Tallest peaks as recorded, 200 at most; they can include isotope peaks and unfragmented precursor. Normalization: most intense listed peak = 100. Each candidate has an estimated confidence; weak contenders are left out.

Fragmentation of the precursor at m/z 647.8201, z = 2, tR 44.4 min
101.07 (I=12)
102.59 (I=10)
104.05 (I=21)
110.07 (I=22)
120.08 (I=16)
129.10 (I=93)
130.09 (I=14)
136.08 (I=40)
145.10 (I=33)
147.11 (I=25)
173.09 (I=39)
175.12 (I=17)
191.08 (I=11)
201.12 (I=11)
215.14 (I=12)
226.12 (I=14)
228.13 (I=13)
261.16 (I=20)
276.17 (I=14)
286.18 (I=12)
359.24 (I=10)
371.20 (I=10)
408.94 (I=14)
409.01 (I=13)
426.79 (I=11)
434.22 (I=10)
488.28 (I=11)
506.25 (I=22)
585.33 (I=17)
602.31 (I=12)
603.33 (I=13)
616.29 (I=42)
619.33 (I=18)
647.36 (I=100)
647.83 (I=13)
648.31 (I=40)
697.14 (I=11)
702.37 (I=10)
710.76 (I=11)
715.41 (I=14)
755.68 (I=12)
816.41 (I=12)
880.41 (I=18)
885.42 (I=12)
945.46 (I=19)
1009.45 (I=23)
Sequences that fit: {"TALENM[Oxidation]LTETR": "99%"}
Mods: oxidation on M6; Theoretical neutral mass: 1293.6235 Da; Share of listed intensity explained: 27%; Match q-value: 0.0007; From protein: Keratin, type I cytoskeletal 23 (Krt23, Q99PS0); Position in protein: 309-319; Protein's organism: Mus musculus; Observed mass: 1293.626 Da; Residues the ladder does not order: T1-A2, N5-M6, T8-E9
Explained peaks:
104.05	immonium M
145.10	a2
173.09	b2
175.12	y1
276.17	y2
286.18	b3
506.25	y4
602.31	y5-NH3
619.33	y5
702.37	y6-CH4SO
880.41	y7
945.46	y8-CH4SO
1009.45	y8

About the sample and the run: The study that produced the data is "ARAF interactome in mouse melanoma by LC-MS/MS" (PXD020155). Biological source: Mus musculus. Sample details: strain: NRAS-mutated mouse melanoma cells; material: cultured melanoma cells; medium: HAM F-12 with 10% fetal bovine serum; extract: anti-ARAF immunoprecipitation, on-bead tryptic digest. Digestion of the proteins employed trypsin. Note that the data were acquired on Q Exactive HF-X with HCD fragmentation.